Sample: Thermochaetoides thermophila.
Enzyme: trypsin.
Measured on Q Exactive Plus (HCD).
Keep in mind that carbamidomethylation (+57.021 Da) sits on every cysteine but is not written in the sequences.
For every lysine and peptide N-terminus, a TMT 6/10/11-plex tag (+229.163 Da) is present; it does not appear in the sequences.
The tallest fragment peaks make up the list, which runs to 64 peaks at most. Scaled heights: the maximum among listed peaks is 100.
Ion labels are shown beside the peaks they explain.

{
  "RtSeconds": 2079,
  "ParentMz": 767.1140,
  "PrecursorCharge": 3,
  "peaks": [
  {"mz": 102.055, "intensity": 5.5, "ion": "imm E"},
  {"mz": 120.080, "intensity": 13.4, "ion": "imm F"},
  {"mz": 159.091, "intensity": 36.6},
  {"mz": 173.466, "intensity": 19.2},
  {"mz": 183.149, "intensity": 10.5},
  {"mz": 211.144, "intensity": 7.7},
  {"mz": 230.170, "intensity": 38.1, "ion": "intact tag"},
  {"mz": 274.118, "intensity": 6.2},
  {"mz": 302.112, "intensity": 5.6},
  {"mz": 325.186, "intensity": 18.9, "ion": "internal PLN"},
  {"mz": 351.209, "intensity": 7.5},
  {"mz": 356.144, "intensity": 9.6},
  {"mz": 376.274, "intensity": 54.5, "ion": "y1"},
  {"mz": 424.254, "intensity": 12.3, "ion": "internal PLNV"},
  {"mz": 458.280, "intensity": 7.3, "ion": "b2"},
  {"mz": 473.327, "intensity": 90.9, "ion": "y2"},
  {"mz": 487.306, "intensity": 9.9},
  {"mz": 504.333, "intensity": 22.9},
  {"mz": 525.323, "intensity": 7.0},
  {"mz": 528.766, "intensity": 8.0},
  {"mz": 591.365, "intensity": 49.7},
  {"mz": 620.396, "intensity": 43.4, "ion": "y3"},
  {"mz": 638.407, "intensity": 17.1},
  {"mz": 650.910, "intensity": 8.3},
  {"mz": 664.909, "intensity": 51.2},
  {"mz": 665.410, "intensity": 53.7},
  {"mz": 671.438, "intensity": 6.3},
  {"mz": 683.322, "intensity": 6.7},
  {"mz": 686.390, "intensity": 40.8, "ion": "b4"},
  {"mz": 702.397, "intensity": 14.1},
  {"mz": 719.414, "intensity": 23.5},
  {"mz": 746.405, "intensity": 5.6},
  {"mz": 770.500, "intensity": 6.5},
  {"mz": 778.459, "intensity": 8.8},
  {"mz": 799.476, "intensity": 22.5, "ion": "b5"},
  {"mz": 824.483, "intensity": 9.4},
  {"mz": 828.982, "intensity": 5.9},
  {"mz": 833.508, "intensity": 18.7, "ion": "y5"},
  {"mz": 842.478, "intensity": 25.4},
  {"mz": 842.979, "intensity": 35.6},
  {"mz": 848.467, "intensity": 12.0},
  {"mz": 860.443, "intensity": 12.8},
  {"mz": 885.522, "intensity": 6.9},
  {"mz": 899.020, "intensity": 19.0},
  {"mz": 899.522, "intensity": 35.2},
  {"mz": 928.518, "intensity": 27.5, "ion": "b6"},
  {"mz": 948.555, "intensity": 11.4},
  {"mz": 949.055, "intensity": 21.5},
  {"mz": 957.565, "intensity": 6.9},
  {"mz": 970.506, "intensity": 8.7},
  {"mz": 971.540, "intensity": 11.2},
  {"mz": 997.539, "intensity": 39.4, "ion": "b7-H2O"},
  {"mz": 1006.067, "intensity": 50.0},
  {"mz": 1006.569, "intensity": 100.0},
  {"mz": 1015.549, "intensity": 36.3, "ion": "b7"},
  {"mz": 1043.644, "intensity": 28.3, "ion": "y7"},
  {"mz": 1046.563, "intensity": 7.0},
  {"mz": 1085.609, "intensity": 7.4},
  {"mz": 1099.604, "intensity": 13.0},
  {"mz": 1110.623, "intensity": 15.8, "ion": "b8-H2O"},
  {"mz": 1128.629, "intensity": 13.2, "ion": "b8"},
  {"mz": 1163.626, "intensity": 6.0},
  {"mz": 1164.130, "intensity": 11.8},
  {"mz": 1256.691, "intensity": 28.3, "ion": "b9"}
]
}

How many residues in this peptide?
Peptide length = 16 residues.

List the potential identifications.
* IDIDLESIQPLNVFPK 0.99

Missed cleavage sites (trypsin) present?
Count: 0.

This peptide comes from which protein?
Aspartyl-tRNA synthetase-like protein (CTHT_0060810, G0SF50, Chaetomium thermophilum), residues 112 to 127.

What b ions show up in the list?
b2, b4, b5, b6, b7, b8 and b9.